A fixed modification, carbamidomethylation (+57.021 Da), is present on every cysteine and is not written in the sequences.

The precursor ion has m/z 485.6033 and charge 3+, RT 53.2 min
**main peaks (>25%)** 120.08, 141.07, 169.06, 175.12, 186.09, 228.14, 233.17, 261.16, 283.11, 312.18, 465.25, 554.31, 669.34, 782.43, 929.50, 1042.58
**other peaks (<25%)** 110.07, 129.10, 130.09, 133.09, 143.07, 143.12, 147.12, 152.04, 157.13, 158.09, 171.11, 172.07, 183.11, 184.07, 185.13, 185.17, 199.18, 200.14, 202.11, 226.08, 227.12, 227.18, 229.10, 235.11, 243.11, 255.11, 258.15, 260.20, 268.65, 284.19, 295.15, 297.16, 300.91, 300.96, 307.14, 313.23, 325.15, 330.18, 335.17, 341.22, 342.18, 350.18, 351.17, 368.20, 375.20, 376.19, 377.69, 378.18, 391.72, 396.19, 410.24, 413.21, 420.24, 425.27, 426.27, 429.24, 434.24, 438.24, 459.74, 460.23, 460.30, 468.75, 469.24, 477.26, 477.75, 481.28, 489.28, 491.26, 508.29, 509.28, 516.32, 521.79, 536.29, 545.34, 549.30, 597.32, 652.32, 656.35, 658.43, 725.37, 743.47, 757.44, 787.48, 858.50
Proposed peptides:
  ANGGILFLDEIHR	99%
Molecular formula: C65H103N19O19
Bonds covered: 10 of 12
Stretches of unproven order: A1-N2, G4-I5
Labelled peaks: {"imm. H": 110.07, "imm. F": 120.08, "internal-GI-CO": 143.12, "a2": 158.09, "b2-NH3": 169.06, "internal-GI": 171.11, "internal-NG": 172.07, "y1": 175.12, "b2": 186.09, "internal-IL-CO": 199.18, "b3-NH3": 226.08, "internal-IL": 227.18, "internal-GGI": 228.14, "internal-NGG": 229.10, "internal-LF-CO": 233.17, "b3": 243.11, "internal-LF": 261.16, "y4-H2O^2+": 268.65, "b4-NH3": 283.11, "y2-NH3": 295.15, "y2": 312.18, "y5^2+": 335.17, "internal-GGIL": 341.22, "internal-NGGI": 342.18, "internal-FLD": 376.19, "y6^2+": 391.72, "b5-NH3": 396.19, "y3": 425.27, "y7^2+": 465.25, "internal-LFLD": 489.28, "b6-H2O": 508.29, "b6-NH3": 509.28, "y8^2+": 521.79, "y4": 554.31, "y5-NH3": 652.32, "b7-NH3": 656.35, "y5": 669.34, "y6": 782.43, "y7": 929.50, "y8": 1042.58}

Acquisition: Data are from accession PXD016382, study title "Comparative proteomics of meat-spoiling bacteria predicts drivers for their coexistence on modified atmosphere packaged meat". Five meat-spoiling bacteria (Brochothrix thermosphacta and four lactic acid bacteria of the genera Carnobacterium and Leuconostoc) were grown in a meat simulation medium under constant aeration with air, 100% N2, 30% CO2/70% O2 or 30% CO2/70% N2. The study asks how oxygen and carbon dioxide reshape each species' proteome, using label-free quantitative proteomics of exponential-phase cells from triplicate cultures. Conditions of this sample: material: bacterial cells; medium: meat simulation medium; time: exponential growth phase. The protease here was trypsin. MS2 spectra: HCD, acquired on Q Exactive HF-X.